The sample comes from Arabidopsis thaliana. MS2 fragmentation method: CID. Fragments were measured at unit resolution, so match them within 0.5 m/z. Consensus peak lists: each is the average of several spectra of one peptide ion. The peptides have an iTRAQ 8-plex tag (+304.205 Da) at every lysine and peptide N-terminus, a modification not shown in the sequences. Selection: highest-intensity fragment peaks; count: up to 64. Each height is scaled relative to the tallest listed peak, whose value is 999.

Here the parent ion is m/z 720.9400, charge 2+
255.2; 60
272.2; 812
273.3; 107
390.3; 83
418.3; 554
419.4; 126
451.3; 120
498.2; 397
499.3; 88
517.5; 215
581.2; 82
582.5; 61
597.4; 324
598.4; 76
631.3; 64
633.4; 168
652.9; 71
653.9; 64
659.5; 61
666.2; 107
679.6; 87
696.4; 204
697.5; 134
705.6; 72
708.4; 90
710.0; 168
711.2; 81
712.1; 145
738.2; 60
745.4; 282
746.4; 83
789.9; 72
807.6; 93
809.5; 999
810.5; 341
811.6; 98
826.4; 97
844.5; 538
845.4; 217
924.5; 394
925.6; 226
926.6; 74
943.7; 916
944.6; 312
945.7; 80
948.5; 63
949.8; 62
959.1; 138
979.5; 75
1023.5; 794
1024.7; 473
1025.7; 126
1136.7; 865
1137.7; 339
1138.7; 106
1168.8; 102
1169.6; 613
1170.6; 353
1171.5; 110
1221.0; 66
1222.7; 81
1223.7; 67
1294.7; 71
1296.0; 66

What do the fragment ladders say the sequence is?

With a charge of 2+, the precursor at m/z 720.9400 amounts to 1439.865 Da as a neutral molecule.

y ladder, read from the C-terminal end, beginning with water plus a proton (19.018):
y2 272.2: +253.2 = a mass that would fit P + R
y4 498.2: +226.0 = a mass that would fit E + P, or L/I + L/I
y5 597.4: +99.2 = V
y6 696.4: +99.0 = V
y7 809.5: +113.1 = L/I
y8 924.5: +115.0 = D
y9 1023.5: +99.0 = V
Interval from the last y ion to the full peptide (MH+): 417.4 = L/I with the terminal +304.21

b ions in order from the N-terminus, measured from a proton (1.007):
b1 418.3: +417.3 = L/I with the terminal +304.21
b2 517.5: +99.2 = V
b4 745.4: +227.9 = a mass that would fit D + L/I, or E + V, or M + P, or N + N
b5 844.5: +99.1 = V
b6 943.7: +99.2 = V
b8 1169.6: +225.9 = a mass that would fit E + P, or L/I + L/I
From the last b ion to the whole peptide (MH+ - H2O): 253.3 = a mass that would fit P + R

Result: LVDLVV(225.9 Da)(253.2 Da), incomplete where a mass is shown. Leu and Ile weigh the same, so both are written L.

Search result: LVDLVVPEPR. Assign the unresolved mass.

Gap 225.9 -> PE (226.095)
Gap 253.2 -> PR (253.154)
Its calculated mass is 1439.865 Da, and the precursor gives 1439.865.

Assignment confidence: confident
Fragment annotation: y2-NH3 = 255.2, y2 = 272.2, a1 = 390.3, b1 = 418.3, b1+i = 419.4, y4 = 498.2, b2 = 517.5, y5 = 597.4, y5+i = 598.4, y6 = 696.4, prec-H2O^2 = 712.1, b4 = 745.4, b4+i = 746.4, y7 = 809.5, y7+i = 810.5, b5 = 844.5, b5+i = 845.4, y8 = 924.5, b6 = 943.7, b6+i = 944.6, y9 = 1023.5, y9+i = 1024.7, b8 = 1169.6, b8+i = 1170.6